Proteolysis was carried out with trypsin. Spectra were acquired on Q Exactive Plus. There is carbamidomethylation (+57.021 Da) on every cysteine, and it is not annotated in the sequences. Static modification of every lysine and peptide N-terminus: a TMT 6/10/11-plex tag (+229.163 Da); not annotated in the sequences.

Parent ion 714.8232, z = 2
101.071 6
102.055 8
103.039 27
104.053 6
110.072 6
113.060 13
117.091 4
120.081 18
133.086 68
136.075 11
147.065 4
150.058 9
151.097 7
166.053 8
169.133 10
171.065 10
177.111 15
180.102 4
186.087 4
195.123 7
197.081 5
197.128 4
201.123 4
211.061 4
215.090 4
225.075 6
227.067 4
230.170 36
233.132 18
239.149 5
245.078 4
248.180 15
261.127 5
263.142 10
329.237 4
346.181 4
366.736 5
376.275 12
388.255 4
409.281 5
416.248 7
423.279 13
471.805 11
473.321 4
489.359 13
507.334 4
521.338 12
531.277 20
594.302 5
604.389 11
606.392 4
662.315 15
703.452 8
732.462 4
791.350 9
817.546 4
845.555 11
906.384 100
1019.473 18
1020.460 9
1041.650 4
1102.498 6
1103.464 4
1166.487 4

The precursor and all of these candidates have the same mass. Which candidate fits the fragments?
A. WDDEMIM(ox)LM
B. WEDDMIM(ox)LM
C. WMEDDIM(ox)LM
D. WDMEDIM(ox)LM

D, i.e. WDMEDIM(ox)LM. Ion matches (b and y): 7 for A, 6 for B, 7 for C and 9 for D.

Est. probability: 98%
Fragment matches: 102.055 immonium E | 104.053 immonium M | 150.058 y1 | 230.170 intact tag | 263.142 y2 | 346.181 y3-CH4SO | 388.255 a1 | 416.248 b1 | 531.277 b2 | 662.315 b3 | 791.350 b4 | 906.384 b5 | 1019.473 b6 | 1102.498 b7-CH4SO | 1166.487 b7